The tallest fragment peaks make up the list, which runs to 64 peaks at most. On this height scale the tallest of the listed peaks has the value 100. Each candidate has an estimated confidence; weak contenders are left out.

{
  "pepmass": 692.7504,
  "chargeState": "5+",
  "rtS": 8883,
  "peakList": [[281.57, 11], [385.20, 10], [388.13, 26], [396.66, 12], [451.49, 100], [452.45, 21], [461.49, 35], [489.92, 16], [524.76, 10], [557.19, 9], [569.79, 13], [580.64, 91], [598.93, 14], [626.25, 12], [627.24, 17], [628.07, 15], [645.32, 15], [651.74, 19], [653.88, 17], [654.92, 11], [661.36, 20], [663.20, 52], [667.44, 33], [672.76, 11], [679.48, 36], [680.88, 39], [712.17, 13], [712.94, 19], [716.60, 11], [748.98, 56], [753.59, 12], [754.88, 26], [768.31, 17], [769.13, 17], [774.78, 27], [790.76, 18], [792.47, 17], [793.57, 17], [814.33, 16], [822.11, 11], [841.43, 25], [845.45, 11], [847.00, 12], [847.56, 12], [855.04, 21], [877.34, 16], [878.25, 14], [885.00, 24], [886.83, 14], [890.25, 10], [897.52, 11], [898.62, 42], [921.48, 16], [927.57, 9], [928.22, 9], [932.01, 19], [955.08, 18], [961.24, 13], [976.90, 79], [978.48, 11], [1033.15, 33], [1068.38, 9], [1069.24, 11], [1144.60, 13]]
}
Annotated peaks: y1 = 451.49 | y2 = 580.64 | b15 2+ = 976.90 | y9 2+ = 663.20 | b4 = 679.48 | b6 2+ = 461.49 | b16 2+ = 1033.15 | y3 = 667.44 | y1 M+1 = 452.45 | y12 2+ = 790.76 | b5 = 792.47 | b13 2+ = 877.34 | b6 = 921.48 | y8 2+ = 598.93 | y5 = 897.52 | b7 = 978.48
Peptide call: [TMTpro]-TEGSLEGC[Carbamidomethyl]LDC[Carbamidomethyl]LLQALAQNNAETSEK[TMTpro]
Estimated confidence: secure
Mods: a TMTpro tag on the N-terminus, carbamidomethylation on C8, carbamidomethylation on C11 and a TMTpro tag on K26 | Formula: C131[13C]14H241N35[15N]4O53S2 | Calculated monoisotopic mass: 3458.7154 Da | Backbone bonds with an ion: 14 of 25 | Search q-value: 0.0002

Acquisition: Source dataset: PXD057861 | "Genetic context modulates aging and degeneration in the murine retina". The sample comes from Mus musculus. The sample: material: retina; mixed conditions: nine mouse strains at 4, 12 and 18 months, both sexes, plus pooled carrier channel. Digest: trypsin. Fragmentation: CID; instrument: Orbitrap Eclipse. The fragment scans are low resolution (about ±0.5 m/z).